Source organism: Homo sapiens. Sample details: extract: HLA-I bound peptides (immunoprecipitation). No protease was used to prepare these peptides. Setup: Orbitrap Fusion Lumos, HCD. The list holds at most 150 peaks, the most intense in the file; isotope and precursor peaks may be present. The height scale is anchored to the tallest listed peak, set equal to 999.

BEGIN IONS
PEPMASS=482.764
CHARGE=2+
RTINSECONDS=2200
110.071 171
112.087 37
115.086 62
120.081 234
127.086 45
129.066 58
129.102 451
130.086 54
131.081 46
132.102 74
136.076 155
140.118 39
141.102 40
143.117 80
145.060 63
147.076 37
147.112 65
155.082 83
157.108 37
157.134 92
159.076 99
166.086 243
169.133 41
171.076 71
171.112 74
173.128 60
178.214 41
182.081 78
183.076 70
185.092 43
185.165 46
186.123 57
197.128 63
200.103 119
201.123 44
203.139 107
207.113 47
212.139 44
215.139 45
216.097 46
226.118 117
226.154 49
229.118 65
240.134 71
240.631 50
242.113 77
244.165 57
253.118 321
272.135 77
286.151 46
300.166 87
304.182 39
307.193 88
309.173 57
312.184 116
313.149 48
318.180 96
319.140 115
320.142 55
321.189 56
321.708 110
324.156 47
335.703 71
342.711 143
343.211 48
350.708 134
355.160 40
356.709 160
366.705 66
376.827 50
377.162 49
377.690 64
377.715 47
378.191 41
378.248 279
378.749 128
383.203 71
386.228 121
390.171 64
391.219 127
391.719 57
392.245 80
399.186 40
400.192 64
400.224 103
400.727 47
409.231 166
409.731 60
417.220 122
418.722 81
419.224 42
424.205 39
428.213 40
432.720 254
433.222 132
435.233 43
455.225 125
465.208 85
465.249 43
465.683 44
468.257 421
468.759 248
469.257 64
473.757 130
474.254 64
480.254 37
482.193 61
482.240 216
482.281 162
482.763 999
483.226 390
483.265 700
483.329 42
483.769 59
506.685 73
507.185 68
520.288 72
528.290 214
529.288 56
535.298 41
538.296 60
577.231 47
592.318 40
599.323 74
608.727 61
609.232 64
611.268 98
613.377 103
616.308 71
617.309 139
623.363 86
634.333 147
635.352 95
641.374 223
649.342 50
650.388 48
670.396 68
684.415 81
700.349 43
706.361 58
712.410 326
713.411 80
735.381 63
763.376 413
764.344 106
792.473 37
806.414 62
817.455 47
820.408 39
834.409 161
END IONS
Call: RDQKIASF
Confidence: 99%
Modifications: none | Elemental formula: C42H69N13O13 | Calculated monoisotopic mass: 963.5138 Da | Protein match: Zinc finger and BTB domain-containing protein 10 (ZBTB10, Q96DT7)
Annotation:
ion	m/z
p++	482.76
p++ isotope	483.27
b6+	712.41
y2+	253.12
y1+	166.09
immonium F	120.08
b5+	641.37
b4+	528.29
b6++	356.71
p-H2O++	473.76
b7-H2O++	391.22
b5-H2O++	312.18
b7++	400.22
a5+	613.38
b5-H2O+	623.36
a6+	684.42
b6+ isotope	713.41
b2+	272.14
b3+	400.19
p++ 2nd isotope	483.77
b7-H2O++ isotope	391.72
b5++	321.19
b4+ isotope	529.29
b7++ isotope	400.73
y3+	324.16
immonium R-NH3	112.09